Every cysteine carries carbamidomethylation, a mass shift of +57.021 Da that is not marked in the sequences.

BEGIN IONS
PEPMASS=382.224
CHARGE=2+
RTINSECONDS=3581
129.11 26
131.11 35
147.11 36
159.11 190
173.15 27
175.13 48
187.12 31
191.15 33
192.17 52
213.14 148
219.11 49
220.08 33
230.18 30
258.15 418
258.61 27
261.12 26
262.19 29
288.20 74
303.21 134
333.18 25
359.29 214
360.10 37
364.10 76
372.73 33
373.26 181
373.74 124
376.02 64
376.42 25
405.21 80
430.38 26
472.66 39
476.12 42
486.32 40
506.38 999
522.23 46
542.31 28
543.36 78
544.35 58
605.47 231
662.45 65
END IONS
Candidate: TGVFALR
Assignment confidence: firm, 99%
Other candidates: none
Formula: C35H58N10O9
Theoretical neutral mass: 762.4388 Da
Bonds covered: 6 of 6
Measured neutral mass: 762.433 Da
Ions assigned: 175.13 = y1; 288.20 = y2; 359.29 = y3; 506.38 = y4; 605.47 = y5; 303.21 = y5 2+; 662.45 = y6; 159.11 = b2; 258.15 = b3; 405.21 = b4; 131.11 = a2; 230.18 = a3; 373.26 = precursor-H2O 2+; 360.10 = y3 13C

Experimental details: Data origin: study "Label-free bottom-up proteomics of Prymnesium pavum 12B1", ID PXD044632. Sample origin: Prymnesium parvum. Recorded for this sample: strain: 12B1; material: lyophilized cell pellet; extract: tryptic peptides (urea/SDS lysate). Proteins were digested with trypsin. Setup: Orbitrap Fusion, CID. Fragment tolerance: 0.5 m/z.